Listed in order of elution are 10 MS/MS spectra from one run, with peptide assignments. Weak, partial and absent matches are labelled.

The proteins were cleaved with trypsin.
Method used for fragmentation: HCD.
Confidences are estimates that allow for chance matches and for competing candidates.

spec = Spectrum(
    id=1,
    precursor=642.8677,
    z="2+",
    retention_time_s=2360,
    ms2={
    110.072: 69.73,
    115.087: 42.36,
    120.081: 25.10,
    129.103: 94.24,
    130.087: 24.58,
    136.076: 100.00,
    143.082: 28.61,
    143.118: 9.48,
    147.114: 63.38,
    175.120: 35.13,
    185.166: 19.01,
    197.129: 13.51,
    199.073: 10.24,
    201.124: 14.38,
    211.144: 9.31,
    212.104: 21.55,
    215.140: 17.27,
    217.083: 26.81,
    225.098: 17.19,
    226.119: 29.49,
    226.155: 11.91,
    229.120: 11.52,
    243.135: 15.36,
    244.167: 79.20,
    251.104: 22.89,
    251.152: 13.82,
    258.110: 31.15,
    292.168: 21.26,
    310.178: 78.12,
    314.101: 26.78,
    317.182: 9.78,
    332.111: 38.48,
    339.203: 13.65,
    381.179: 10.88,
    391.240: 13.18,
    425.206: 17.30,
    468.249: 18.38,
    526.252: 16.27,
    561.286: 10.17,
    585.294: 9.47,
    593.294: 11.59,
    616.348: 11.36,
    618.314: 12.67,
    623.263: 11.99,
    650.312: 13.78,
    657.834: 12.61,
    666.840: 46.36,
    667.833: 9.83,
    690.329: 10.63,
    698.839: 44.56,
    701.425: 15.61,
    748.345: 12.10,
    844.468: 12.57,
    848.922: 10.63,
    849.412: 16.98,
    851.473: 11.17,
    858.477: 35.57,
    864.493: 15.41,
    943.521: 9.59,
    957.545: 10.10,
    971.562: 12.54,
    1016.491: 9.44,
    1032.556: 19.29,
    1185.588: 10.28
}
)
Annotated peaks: no ion series assigned
Best hit: no confident match

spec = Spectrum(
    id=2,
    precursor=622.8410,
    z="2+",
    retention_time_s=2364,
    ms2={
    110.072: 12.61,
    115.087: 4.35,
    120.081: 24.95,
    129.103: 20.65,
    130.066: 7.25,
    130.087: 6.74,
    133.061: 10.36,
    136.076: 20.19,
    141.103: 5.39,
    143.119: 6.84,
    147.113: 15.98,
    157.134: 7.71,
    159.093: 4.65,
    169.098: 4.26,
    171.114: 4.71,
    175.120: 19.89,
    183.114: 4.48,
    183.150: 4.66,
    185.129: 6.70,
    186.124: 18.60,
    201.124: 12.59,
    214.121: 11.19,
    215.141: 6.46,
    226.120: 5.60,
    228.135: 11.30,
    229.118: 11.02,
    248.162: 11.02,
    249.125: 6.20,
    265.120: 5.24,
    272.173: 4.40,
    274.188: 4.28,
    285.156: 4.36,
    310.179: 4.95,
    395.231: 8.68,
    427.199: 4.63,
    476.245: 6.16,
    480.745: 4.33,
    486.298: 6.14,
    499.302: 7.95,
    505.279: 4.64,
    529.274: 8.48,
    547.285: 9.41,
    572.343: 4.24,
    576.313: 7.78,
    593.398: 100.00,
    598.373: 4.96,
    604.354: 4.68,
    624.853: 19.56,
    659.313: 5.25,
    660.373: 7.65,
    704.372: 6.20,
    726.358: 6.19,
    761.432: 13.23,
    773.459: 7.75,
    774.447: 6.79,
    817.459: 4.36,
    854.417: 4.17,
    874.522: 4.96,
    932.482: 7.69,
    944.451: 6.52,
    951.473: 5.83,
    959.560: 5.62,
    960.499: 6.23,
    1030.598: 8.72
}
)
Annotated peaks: 147.113 -> y1, 248.162 -> y2, 572.343 -> y5, 774.447 -> y7, 229.118 -> b2, 129.103 -> y1-H2O, 130.087 -> y1-NH3, 201.124 -> a2
Best hit: LDLETTPINTK
Probability correct: 85%
Other possibilities: none of these (15%)
Mods: none
Formula: C54H93N13O20
Backbone bonds with an ion: 5 of 10
Residues the ladder does not order: L1-D2, L3-E4, P7-N9

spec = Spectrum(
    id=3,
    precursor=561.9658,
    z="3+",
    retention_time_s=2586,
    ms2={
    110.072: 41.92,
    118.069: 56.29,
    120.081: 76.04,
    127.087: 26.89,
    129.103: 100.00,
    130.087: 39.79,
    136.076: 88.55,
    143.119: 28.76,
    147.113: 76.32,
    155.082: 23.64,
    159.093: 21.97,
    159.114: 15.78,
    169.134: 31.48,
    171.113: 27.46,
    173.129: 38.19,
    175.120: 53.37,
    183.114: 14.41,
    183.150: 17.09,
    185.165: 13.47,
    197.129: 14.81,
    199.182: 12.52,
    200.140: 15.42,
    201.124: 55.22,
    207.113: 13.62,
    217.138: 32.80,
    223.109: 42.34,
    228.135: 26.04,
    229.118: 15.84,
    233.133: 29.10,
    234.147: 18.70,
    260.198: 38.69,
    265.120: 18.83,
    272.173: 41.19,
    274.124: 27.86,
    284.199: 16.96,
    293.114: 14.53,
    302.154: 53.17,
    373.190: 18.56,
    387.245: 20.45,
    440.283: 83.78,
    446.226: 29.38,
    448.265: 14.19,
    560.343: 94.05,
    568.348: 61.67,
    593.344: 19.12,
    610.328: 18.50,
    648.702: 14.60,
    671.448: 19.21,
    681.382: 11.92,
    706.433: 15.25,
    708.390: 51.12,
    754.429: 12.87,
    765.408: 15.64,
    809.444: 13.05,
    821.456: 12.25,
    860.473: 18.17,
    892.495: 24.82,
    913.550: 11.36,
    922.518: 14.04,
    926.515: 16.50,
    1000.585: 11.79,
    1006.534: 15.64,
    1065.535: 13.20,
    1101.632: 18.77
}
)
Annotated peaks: 175.120 -> y1, 272.173 -> y2, 610.328 -> y10++, 708.390 -> y12++, 765.408 -> y13++, 155.082 -> b2, 127.087 -> a2, 120.081 -> Imm-F
Best hit: GPNPVSFSILDREPR
Probability correct: 85%
Other possibilities: none of these (15%)
Mods: none
Formula: C74H118N22O23
Backbone bonds with an ion: 5 of 14
Residues the ladder does not order: G1-P2, P4-V5, S6-E13

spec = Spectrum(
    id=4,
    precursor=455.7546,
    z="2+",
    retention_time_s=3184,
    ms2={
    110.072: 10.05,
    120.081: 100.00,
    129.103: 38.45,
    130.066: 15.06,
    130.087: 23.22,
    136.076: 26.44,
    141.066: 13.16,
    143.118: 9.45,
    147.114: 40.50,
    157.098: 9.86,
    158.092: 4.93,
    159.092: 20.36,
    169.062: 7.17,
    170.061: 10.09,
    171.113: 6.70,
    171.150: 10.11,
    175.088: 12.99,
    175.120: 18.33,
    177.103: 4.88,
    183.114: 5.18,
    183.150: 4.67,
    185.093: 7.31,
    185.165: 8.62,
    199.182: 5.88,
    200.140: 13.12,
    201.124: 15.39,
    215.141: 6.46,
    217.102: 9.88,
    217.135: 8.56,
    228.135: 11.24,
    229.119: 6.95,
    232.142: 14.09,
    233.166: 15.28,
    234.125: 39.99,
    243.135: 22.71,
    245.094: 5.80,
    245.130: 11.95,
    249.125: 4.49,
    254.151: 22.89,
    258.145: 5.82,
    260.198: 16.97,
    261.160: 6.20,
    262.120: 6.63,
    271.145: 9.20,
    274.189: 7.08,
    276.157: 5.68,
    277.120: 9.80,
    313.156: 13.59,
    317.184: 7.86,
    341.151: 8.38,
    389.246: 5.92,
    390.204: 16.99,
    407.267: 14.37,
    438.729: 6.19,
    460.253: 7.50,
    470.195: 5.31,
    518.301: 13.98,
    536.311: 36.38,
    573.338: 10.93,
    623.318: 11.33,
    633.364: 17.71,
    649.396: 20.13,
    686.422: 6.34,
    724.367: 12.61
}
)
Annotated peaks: no ion series assigned
Best hit: none found

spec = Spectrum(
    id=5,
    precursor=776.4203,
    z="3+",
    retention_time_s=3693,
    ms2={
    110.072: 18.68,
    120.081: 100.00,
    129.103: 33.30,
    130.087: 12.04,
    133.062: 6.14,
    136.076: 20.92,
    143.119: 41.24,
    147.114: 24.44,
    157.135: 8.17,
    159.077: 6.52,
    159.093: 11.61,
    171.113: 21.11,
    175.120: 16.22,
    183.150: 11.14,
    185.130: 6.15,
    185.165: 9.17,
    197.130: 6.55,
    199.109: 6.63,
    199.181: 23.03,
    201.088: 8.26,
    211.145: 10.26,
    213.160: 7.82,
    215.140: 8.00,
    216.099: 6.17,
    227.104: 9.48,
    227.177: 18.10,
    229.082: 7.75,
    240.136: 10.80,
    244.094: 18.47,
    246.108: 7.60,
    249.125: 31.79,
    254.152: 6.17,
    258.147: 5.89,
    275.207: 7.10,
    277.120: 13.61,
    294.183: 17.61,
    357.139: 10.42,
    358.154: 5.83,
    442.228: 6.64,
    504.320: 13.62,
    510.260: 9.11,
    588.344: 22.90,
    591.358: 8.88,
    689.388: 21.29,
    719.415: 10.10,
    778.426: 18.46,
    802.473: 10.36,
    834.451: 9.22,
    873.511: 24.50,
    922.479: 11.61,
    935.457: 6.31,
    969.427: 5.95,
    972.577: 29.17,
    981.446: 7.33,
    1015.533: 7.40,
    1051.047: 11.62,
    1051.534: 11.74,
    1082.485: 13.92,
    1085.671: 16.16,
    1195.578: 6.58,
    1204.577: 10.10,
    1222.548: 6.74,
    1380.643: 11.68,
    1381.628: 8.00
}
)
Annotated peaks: 147.114 -> y1, 922.479 -> y17++, 1015.533 -> y19++, 1051.047 -> y20++, 227.177 -> b2, 129.103 -> y1-H2O, 130.087 -> y1-NH3, 199.181 -> a2
Best hit: ILASVGAEADDDRVDLLLSQVK
Probability correct: 60%
Other possibilities: none of these (40%)

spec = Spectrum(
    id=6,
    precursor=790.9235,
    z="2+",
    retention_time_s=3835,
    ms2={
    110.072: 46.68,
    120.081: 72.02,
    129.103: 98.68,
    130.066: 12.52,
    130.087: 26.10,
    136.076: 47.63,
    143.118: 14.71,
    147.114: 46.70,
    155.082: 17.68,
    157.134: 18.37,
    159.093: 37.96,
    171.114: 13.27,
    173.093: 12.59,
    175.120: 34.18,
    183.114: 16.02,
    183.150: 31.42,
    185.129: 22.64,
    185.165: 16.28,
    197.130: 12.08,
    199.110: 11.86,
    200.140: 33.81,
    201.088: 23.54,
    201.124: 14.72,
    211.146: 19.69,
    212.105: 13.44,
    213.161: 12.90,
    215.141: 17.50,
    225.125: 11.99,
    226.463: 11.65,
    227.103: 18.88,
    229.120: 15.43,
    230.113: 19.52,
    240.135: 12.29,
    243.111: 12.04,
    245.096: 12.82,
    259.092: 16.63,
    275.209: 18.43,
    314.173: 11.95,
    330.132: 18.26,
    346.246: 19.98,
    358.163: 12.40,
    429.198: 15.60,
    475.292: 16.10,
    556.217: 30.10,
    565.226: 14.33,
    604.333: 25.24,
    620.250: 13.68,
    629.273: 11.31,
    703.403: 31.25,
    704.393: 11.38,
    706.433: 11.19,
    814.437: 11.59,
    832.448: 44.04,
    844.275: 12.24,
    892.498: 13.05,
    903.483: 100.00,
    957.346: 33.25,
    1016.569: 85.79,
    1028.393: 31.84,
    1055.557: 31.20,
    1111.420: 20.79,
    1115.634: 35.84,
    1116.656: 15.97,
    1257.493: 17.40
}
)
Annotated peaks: 175.120 -> y1, 892.498 -> y8, 1055.557 -> y9, 185.129 -> b2, 157.134 -> a2, 120.081 -> Imm-F, 136.076 -> Imm-Y
Best hit: LANQVYLDAISAFR
Probability correct: 25%
Other possibilities: none of these (75%)

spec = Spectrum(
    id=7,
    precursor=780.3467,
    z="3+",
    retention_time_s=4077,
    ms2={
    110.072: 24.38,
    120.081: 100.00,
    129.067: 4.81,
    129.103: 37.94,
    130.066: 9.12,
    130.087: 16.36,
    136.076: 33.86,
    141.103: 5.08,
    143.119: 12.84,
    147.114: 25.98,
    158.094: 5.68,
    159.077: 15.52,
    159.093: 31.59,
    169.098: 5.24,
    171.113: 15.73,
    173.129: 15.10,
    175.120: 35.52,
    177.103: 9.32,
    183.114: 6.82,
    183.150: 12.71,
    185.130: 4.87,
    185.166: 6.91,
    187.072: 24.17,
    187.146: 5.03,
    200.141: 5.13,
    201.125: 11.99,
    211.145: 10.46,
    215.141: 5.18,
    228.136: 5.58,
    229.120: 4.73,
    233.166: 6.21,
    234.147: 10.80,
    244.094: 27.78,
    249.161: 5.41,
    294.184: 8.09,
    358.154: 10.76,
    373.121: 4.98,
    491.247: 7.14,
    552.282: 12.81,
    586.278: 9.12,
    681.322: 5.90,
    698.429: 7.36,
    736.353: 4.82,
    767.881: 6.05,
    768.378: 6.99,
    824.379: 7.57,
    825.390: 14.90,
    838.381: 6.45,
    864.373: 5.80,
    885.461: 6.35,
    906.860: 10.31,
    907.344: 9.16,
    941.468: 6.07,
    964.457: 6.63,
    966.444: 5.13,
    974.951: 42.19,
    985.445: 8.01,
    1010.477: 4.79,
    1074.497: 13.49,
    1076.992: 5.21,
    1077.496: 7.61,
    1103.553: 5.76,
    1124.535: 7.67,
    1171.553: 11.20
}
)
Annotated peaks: 175.120 -> y1, 552.282 -> y4, 838.381 -> y7, 985.445 -> y8, 767.881 -> y12++, 825.390 -> y13++, 974.951 -> y16++, 1076.992 -> y18++, 187.072 -> b2, 244.094 -> b3, 158.094 -> y1-NH3, 681.322 -> y11-NH3++, 966.444 -> y16-NH3++, 159.077 -> a2, 129.067 -> AG internal, 120.081 -> Imm-F, 136.076 -> Imm-Y, 768.378 -> y12++ isotope, 1077.496 -> y18++ isotope
Best hit: DAGFPSDDRFFVFNGDYVDR
Probability correct: 90%
Other possibilities: none in contention
Mods: none
Formula: C106H143N27O34
Backbone bonds with an ion: 9 of 19
Residues the ladder does not order: D1-A2, P5-D7, R9-V12, N14-D16, Y17-D19

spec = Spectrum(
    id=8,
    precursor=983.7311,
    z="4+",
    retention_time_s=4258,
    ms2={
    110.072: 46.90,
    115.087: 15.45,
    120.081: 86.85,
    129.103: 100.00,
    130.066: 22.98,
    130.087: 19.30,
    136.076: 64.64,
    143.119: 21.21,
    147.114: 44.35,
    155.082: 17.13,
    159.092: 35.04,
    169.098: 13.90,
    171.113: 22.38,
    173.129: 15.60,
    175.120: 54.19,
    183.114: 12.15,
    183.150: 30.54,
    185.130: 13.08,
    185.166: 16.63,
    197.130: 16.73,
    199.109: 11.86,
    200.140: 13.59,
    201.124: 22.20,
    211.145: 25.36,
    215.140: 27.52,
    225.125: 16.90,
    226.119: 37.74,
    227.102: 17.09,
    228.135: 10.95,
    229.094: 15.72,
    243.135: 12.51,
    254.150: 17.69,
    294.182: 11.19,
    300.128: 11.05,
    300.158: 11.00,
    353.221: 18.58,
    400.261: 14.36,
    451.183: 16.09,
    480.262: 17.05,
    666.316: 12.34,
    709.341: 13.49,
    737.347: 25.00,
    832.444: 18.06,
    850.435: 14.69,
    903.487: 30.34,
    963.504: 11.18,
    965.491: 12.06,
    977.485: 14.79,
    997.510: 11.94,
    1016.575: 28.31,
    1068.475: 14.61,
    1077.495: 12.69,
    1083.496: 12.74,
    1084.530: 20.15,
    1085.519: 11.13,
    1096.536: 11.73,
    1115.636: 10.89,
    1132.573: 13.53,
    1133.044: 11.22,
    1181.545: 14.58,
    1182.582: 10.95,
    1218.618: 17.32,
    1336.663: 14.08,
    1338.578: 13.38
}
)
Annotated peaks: no ion series assigned
Best hit: no confident match

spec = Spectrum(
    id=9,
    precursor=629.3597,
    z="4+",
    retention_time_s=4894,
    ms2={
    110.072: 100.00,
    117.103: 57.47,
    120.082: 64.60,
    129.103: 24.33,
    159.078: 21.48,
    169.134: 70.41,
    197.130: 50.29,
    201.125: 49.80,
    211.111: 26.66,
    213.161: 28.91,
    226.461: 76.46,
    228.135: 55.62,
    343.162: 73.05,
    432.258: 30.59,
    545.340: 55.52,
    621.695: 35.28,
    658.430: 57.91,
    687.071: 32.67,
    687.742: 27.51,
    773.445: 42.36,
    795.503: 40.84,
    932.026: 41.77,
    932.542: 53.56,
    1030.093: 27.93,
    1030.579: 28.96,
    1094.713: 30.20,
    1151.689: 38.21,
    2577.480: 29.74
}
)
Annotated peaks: 432.258 -> y4, 545.340 -> y5, 658.430 -> y6, 1151.689 -> y11, 773.445 -> y15++, 932.026 -> y18++, 621.695 -> y18+++, 1030.093 -> y20++, 687.071 -> y20+++, 228.135 -> b2, 343.162 -> b3, 211.111 -> b2-NH3, 169.134 -> PV-CO internal, 197.130 -> PV internal, 201.125 -> SL internal, 213.161 -> VI internal, 110.072 -> Imm-H, 120.082 -> Imm-F
Best hit: VQDLPVFGIGHSLGSVIHLLIGSR
Probability correct: 90%
Other possibilities: none in contention
Mods: none
Formula: C115H188N32O31
Backbone bonds with an ion: 9 of 23
Residues the ladder does not order: V1-Q2, P5-V6, F7-I9, G10-L13, G14-H18, I21-R24

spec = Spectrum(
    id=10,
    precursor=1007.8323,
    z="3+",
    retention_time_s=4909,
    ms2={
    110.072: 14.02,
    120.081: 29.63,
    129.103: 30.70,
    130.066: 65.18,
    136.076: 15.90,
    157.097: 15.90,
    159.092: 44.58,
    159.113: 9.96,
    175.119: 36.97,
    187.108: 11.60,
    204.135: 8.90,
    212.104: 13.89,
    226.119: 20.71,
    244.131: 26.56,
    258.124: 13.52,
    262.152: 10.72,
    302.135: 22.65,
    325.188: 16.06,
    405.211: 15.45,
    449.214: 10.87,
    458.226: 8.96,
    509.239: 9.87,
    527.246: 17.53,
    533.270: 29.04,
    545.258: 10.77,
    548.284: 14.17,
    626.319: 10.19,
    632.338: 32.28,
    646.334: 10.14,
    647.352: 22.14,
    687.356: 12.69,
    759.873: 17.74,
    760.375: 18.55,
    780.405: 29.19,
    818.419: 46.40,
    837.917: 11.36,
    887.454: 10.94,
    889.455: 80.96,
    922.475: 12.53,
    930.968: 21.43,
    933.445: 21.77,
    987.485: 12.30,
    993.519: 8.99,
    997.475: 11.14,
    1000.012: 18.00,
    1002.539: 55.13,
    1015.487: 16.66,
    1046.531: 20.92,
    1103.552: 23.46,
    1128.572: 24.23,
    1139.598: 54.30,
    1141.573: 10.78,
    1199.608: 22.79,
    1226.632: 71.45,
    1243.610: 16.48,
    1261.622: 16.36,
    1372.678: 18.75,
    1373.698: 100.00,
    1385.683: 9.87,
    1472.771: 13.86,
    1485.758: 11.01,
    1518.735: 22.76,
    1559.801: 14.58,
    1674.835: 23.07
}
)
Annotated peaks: no ion series assigned
Best hit: no confident match